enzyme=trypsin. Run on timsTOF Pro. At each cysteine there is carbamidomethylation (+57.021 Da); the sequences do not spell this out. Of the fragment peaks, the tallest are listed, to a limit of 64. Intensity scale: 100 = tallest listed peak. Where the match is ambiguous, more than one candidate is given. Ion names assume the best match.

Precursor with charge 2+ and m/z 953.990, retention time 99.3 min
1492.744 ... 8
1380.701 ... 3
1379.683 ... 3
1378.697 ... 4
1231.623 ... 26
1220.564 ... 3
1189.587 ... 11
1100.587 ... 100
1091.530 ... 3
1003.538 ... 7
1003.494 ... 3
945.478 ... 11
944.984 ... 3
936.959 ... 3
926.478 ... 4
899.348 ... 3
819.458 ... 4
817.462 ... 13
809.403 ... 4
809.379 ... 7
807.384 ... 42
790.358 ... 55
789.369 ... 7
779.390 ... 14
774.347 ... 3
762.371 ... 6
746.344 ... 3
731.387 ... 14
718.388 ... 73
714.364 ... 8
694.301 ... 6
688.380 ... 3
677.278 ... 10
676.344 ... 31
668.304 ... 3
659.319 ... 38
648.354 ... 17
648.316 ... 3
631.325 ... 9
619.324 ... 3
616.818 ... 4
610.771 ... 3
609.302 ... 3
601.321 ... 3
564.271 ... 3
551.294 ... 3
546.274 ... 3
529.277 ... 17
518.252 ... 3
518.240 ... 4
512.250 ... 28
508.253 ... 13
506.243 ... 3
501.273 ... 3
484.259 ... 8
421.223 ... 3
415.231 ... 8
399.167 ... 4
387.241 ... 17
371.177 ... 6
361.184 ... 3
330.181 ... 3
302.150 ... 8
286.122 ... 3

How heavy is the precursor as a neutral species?
A neutral mass of 1905.965 Da follows from (m/z − 1.00728) × 2.

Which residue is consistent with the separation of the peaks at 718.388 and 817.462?
gap=99.074; residue=valine (V); residue mass=99.068

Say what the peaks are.
1100.59 -> y9, 718.39 -> y6, 790.36 -> b7-NH3, 807.38 -> b7, 659.32 -> b6-NH3, 676.34 -> b6, 512.25 -> b5-NH3, 1231.62 -> y10, 529.28 -> b5, 648.35 -> a6, 387.24 -> a4, 779.39 -> a7, 817.46 -> y7, 508.25 -> y4, 1189.59 -> b10, 945.48 -> precursor-NH3(2+), 415.23 -> b4, 1492.74 -> y12, 302.15 -> b3, 1003.54 -> y8, 789.37 -> b7-H2O, 1378.70 -> y11, 506.24 -> internal LNFM, 619.32 -> internal PFLNF, 944.98 -> precursor-H2O(2+), 361.18 -> y3

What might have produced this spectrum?
#1 GPFLNFMPWVPIFADR: 0.99

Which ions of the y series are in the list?
y3, y4, y6, y7, y8, y9, y10, y11 and y12.

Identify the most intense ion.
The ion at m/z 1100.587 is y9, corresponding to the last 9 residues (PWVPIFADR), charge 1+.

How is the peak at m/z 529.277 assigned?
For m/z 529.277, the assignment is b5: the first 5 residues (GPFLN), charge 1+.